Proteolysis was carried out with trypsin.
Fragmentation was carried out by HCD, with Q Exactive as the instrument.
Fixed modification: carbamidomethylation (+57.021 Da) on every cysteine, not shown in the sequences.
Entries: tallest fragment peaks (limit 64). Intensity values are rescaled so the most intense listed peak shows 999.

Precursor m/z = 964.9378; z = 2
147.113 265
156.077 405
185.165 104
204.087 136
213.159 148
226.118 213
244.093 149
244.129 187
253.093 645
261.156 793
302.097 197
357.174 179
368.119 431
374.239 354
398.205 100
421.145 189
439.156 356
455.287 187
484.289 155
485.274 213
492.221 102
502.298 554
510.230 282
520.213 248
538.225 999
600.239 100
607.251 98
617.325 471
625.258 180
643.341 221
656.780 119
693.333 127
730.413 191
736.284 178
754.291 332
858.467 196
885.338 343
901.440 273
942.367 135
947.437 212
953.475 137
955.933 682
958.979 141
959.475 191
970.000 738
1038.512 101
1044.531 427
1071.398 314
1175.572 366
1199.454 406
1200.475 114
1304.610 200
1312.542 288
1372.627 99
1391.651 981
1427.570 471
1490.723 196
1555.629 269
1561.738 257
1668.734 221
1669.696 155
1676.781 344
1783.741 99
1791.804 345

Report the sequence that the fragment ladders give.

Precursor neutral mass is 1927.861 Da (m/z 964.9378, charge state 2+).

y series (read from the C-terminus; start 19.018, water plus a proton):
y1 147.113: +128.095 = K
y2 261.156: +114.043 = N
y3 374.239: +113.083 = L/I
y4 502.298: +128.059 = Q
y5 617.325: +115.027 = D
y6 730.413: +113.088 = L/I
y7 858.467: +128.054 = Q
y? 1044.531: +186.064 = a mass that would fit W, or A + D, or E + G
y? 1175.572: +131.041 = M
y? 1304.610: +129.038 = E
y? 1391.651: +87.041 = S
y? 1490.723: +99.072 = V
y? 1676.781: +186.058 = a mass that would fit A + D, or E + G
y? 1791.804: +115.023 = perhaps D
Beyond the last y ion, up to the whole peptide (MH+): 137.06 = H

b ladder, starting at 1.007 for a proton, read from the N-terminus:
b2 253.093: +252.086 = a mass that would fit D + H
b3 368.119: +115.026 = D
b4 439.156: +71.037 = A
b5 538.225: +99.069 = V
b6 625.258: +87.033 = S
b7 754.291: +129.033 = E
b8 885.338: +131.047 = M
b9 942.367: +57.029 = G
b10 1071.398: +129.031 = E
b11 1199.454: +128.056 = Q
b12 1312.542: +113.088 = L/I
b13 1427.570: +115.028 = D
b14 1555.629: +128.059 = Q
Beyond the last b ion, up to the whole peptide (MH+, less water): 355.23 = unidentified residues

Putting the steps together: H[gap 115.023]DAVSEMGEQLDQLNK. This is not a full sequence. L stands for leucine or isoleucine, which have the same mass.

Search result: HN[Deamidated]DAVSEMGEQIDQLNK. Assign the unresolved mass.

115.023 = N[Deamidated] (calculated 115.027)
Its calculated mass is 1927.858 Da, and the precursor gives 1927.861.

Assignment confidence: 98%
Identified fragments:
y(1)	147.113
DQ internal	244.093
y(2)-NH3	244.129
b(2)	253.093
y(2)	261.156
N[Deamidated]DA internal	302.097
QID internal	357.174
b(3)	368.119
y(3)	374.239
b(4)-H2O	421.145
b(4)	439.156
y(4)-H2O	484.289
y(4)-NH3	485.274
y(4)	502.298
a(5)	510.230
b(5)-H2O	520.213
b(5)	538.225
b(11)++	600.239
b(6)-H2O	607.251
y(5)	617.325
b(6)	625.258
b(12)++	656.780
y(6)	730.413
b(7)-H2O	736.284
b(7)	754.291
y(7)	858.467
b(8)	885.338
b(9)	942.367
parent-H2O++	955.933
y(9)	1044.531
b(10)	1071.398
y(10)	1175.572
b(11)	1199.454
y(11)	1304.610
b(12)	1312.542
y(12)	1391.651
b(13)	1427.570
y(13)	1490.723
b(14)	1555.629
y(14)	1561.738
b(15)	1668.734
y(15)	1676.781
y(16)	1791.804